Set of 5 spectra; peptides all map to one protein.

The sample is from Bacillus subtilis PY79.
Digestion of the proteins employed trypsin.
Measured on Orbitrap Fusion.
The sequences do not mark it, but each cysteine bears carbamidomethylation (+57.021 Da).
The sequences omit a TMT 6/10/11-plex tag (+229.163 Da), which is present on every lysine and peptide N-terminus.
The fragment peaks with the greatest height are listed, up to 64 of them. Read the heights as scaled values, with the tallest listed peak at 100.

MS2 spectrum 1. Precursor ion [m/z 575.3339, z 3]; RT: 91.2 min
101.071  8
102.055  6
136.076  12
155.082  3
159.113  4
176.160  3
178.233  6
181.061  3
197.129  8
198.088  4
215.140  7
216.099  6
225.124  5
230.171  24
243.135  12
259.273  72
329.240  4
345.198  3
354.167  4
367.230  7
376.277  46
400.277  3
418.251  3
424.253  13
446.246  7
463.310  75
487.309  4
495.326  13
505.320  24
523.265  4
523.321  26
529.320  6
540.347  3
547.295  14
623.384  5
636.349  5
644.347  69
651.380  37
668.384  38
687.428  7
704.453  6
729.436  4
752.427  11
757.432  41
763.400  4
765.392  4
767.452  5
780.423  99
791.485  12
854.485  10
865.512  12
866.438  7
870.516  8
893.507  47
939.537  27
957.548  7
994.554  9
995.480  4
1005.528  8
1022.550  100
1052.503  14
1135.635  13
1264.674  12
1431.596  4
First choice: VAEN[Deamidated]LLSVYEK
Estimated confidence: very strong
Peaks accounted for: y(1) = 376.28; y(2) = 505.32; y(3) = 668.38; y(4) = 767.45; y(5) = 854.49; b(1) = 329.24; b(2) = 400.28; b(3) = 529.32; b(4) = 644.35; b(5) = 757.43; b(6) = 870.52; b(7) = 957.55; y(2)-H2O = 487.31; b(7)-H2O = 939.54; a(5) = 729.44; Imm-E = 102.06; Imm-Y = 136.08; tag ion = 230.17

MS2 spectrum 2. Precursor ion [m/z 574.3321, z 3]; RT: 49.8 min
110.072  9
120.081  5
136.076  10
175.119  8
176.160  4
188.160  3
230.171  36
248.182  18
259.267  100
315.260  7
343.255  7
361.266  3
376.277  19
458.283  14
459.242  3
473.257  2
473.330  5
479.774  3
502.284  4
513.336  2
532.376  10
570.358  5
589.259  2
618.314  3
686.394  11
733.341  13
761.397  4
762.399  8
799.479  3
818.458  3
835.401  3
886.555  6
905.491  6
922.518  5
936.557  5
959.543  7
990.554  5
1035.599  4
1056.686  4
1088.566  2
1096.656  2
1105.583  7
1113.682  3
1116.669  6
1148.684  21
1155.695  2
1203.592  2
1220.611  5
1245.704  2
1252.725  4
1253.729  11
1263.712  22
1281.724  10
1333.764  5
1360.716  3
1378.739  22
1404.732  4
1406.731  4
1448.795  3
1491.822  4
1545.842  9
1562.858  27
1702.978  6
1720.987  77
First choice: IN[Deamidated]DLLSSSEKR
Estimated confidence: very strong
Peaks accounted for: y(1) = 175.12; y(2) = 532.38; y(6) = 922.52; y(7) = 1035.60; y(8) = 1148.68; y(9) = 1263.71; y(10) = 1378.74; b(1) = 343.26; b(2) = 458.28; b(4) = 686.39; b(5) = 799.48; y(5)-NH3 = 818.46; y(6)-NH3 = 905.49; y(9)-H2O = 1245.70; a(1) = 315.26; precursor = 1720.99; tag ion = 230.17

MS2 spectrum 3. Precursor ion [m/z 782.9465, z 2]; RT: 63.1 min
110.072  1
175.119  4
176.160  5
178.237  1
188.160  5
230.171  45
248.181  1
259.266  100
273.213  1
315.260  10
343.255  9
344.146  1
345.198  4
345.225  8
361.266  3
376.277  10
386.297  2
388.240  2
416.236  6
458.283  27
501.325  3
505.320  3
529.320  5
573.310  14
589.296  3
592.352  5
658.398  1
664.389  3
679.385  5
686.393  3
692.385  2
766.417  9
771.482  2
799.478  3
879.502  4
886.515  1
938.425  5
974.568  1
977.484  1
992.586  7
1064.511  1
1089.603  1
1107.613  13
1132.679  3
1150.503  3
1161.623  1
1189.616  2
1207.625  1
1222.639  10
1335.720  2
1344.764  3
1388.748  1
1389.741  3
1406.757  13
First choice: IN[Deamidated]DLLSSSEK
Estimated confidence: very strong
Peaks accounted for: y(1) = 376.28; y(2) = 505.32; y(3) = 592.35; y(4) = 679.39; y(5) = 766.42; y(6) = 879.50; y(7) = 992.59; y(8) = 1107.61; y(9) = 1222.64; b(1) = 343.26; b(2) = 458.28; b(3) = 573.31; b(4) = 686.39; b(5) = 799.48; b(6) = 886.52; b(9) = 1189.62; y(7)-H2O = 974.57; y(8)-H2O = 1089.60; a(1) = 315.26; a(4) = 658.40; a(5) = 771.48; a(9) = 1161.62; internal-N[Deamidated]DL = 344.15; tag ion = 230.17

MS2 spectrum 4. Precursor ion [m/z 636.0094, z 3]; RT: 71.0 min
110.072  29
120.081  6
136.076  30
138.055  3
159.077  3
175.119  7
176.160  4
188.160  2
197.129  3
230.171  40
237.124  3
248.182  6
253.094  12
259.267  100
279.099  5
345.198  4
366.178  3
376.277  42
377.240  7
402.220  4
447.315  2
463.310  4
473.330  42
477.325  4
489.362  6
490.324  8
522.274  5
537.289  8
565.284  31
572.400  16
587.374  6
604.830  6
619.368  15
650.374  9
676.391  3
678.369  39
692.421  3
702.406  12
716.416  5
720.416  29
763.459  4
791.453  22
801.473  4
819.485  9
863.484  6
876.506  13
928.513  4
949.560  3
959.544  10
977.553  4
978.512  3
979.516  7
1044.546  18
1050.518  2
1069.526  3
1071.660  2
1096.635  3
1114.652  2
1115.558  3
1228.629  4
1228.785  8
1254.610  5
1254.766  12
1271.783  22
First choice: N[Deamidated]GYIIHDFENPK
Estimated confidence: very strong
Peaks accounted for: y(1) = 376.28; y(2) = 473.33; y(3) = 587.37; y(4) = 716.42; y(5) = 863.48; y(6) = 978.51; b(1) = 345.20; b(2) = 402.22; b(3) = 565.28; b(4) = 678.37; b(5) = 791.45; b(6) = 928.51; b(7)++ = 522.27; a(3) = 537.29; a(4) = 650.37; a(5) = 763.46; internal-IHD = 366.18; Imm-H = 110.07; Imm-F = 120.08; Imm-Y = 136.08; tag ion = 230.17

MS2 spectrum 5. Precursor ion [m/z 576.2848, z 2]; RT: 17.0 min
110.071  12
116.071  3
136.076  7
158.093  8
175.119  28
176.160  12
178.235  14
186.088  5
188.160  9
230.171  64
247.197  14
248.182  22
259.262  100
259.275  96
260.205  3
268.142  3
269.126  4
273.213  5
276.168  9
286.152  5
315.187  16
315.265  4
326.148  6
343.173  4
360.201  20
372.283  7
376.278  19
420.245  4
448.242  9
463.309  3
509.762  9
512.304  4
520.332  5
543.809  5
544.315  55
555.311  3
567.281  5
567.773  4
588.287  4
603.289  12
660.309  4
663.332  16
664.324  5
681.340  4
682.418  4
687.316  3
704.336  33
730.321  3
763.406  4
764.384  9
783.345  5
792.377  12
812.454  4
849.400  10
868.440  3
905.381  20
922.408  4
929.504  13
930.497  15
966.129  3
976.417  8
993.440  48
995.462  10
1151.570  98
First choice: W[Dioxidation]TNEGQR
Estimated confidence: strong
Peaks accounted for: y(1) = 175.12; y(3) = 360.20; y(5) = 603.29; y(6) = 704.34; b(1) = 448.24; b(3) = 663.33; b(4) = 792.38; b(5) = 849.40; y(1)-NH3 = 158.09; y(2)-NH3 = 286.15; y(3)-NH3 = 343.17; y(6)-NH3 = 687.32; a(1) = 420.25; a(4) = 764.38; precursor-H2O++ = 567.28; precursor-NH3++ = 567.77; precursor = 1151.57; tag ion = 230.17

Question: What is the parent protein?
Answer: Spore coat protein SA (cotSA, P46915).

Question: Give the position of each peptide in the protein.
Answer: WTNEGQR (171-177), NGYIIHDFENPK (318-329), INDLLSSSEK (335-344), INDLLSSSEKR (335-345), VAENLLSVYEK (365-375).

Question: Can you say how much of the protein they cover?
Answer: They cover 11% of the protein, 41 of its 377 residues.